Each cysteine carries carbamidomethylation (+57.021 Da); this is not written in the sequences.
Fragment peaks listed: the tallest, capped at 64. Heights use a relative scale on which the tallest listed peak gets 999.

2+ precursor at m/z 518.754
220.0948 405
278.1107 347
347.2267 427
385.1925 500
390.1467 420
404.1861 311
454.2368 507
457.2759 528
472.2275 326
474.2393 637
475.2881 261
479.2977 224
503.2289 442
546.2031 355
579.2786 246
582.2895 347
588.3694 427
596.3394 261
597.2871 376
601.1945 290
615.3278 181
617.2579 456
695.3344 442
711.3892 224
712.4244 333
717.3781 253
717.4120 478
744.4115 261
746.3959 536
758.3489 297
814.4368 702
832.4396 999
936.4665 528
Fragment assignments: y3 347.2267, y4-18 457.2759, y4 475.2881, y5 588.3694, y6 717.4120, y7 832.4396
Shortlist:
1. GM(+15.99)DELQSLK, confident, 99%
Modifications: oxidation on M2
Monoisotopic mass: 1035.4907 Da
Explained intensity: 23%
Backbone bonds with an ion: 5 of 8
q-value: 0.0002
Stretches of unproven order: G1-M2, S7-K9

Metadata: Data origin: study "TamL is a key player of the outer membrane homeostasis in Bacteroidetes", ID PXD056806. The origin of the sample is Flavobacterium johnsoniae. Sample conditions: medium: CYE medium. Digestion was done with trypsin. The instrument used was timsTOF Pro.